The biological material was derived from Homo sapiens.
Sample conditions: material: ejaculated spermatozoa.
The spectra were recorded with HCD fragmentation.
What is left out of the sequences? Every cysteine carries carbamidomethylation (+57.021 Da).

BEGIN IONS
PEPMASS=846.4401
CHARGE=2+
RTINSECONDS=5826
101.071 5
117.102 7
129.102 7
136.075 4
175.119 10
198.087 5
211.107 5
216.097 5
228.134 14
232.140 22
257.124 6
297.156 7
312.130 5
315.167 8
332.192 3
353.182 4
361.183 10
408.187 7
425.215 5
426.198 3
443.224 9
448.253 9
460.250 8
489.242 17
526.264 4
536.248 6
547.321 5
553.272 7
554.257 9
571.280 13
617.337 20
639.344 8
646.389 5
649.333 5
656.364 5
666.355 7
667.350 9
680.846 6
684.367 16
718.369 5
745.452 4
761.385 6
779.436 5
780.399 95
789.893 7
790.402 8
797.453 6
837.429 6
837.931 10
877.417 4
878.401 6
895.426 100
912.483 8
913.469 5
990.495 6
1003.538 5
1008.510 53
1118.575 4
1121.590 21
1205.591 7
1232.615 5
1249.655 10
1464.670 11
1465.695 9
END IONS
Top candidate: LGGSQQLLN[+0.9840]YKQEGR
ID confidence: 99%
Mods: deamidation on N9
Calculated mass: 1690.8638 Da
Intensity explained: 77%
Bond coverage: 14 of 14
Organism: Homo sapiens
Residues the ladder does not order: none
Assigned peaks:
895.426	y7
780.399	y6
1008.510	y8
232.140	y2
1121.590	y9
617.337	y5
489.242	y4
684.367	b7
228.134	b3
571.280	b6
361.183	y3
175.119	y1
1249.655	y10
837.931	prec-NH3²⁺
554.257	b6-NH3
443.224	b5
912.483	b9
315.167	b4
553.272	b6-H2O
666.355	b12²⁺
789.893	y14²⁺
297.156	b4-H2O
837.429	prec-H2O²⁺
797.453	b8
257.124	int. QQ
680.846	y11-NH3²⁺
761.385	y13²⁺
990.495	y8-H2O
878.401	y7-NH3
216.097	int. SQ
425.215	b5-H2O
101.071	immonium Q
198.087	int. SQ-H2O
779.436	b8-H2O
877.417	y7-H2O
136.075	immonium Y
426.198	b5-NH3